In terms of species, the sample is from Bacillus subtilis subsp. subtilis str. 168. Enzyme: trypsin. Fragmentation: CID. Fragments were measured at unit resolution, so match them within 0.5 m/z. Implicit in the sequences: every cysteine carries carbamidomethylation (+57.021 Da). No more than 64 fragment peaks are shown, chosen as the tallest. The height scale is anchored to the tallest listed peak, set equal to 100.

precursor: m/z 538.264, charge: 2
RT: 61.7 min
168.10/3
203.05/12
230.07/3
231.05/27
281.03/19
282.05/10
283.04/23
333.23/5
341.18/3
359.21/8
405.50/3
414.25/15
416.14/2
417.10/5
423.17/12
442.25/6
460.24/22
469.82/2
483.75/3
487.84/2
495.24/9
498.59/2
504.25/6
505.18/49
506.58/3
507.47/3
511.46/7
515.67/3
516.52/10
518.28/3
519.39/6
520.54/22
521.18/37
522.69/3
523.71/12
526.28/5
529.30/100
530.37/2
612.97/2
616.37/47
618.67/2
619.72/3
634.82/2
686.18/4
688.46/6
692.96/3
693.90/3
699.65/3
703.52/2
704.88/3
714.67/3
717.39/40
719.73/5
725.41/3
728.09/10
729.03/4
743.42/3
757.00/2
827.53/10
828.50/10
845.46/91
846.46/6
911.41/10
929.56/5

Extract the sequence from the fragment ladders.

At charge 2+, a precursor m/z of 538.264 gives a neutral mass of 1074.513 Da.

y ladder, starting at 19.018 for water plus a proton, read from the C-terminus:
y2 333.23: +314.21 = a gap that may be K/Q + W (this step gives no order)
y3 519.39: +186.16 = W
y4 616.37: +96.98 = P
y5 717.39: +101.02 = T
y6 845.46: +128.07 = K/Q
Taking the last y ion from MH+ leaves 230.06 = a gap that may be D + D, or E + T, or M + V (this step gives no order)

b series (read from the N-terminus; start 1.007, a proton):
b2 231.05: +230.04 = a gap that may be D + D, or E + T, or M + V (this step gives no order)
b3 359.21: +128.16 = K/Q
b4 460.24: +101.03 = T
b6 743.42: +283.18 = a gap that may be P + W (this step gives no order)
b7 929.56: +186.14 = W
Delta mass, final b ion to full peptide (MH+ minus water): 127.95 = K/Q

From these steps alone: {230.04}(K/Q)TPWW(K/Q).

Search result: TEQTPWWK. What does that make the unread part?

TE accounts for the 230.04 gap (calc. 230.090).
Its calculated mass is 1074.513 Da, and the precursor gives 1074.513.

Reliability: 0.99
What each peak is: 203.05 = a2 | 231.05 = b2 | 333.23 = y2 | 341.18 = b3-H2O | 359.21 = b3 | 414.25 = y6-H2O(2+) | 423.17 = y6(2+) | 442.25 = b4-H2O | 460.24 = b4 | 519.39 = y3 | 529.30 = p-H2O(2+) | 616.37 = y4 | 717.39 = y5 | 725.41 = b6-H2O | 743.42 = b6 | 827.53 = y6-H2O | 845.46 = y6 | 846.46 = y6 13C | 911.41 = b7-H2O | 929.56 = b7